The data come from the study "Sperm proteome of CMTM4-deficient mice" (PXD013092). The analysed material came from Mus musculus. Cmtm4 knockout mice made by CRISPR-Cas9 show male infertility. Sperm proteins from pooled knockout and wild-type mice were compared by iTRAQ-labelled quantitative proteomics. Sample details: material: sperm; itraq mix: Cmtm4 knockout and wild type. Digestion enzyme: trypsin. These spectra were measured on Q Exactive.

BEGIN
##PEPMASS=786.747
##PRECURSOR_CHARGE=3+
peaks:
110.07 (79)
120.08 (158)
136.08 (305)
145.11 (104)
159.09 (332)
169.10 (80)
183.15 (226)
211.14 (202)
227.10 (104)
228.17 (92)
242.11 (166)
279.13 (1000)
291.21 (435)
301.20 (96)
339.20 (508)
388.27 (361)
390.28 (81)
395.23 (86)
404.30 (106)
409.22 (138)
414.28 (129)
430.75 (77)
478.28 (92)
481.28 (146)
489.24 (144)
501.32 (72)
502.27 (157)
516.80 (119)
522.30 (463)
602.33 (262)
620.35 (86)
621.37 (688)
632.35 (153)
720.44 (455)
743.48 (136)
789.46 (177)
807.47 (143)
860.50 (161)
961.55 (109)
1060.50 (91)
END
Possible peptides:
* [iTRAQ4plex]-YTIVVSATASDAAPLQYLAPY, probability 90%
Modifications: an iTRAQ 4-plex tag on the N-terminus; Formula: C107[13C]3H168N23[15N]O33; Calculated mass: 2357.2277 Da; Observed mass: 2357.219 Da
Assigned peaks: Imm-Y at 136.08, whole tag at 145.11, int AP at 169.10, int PL-CO at 183.15, int PL at 211.14, y2 at 279.13, int PLQ at 339.20, b2 at 409.22, int PLQY at 502.27, b3 at 522.30, b4 at 621.37, b5 at 720.44, b6-H2O at 789.46, b6 at 807.47, b7-H2O at 860.50, b8-H2O at 961.55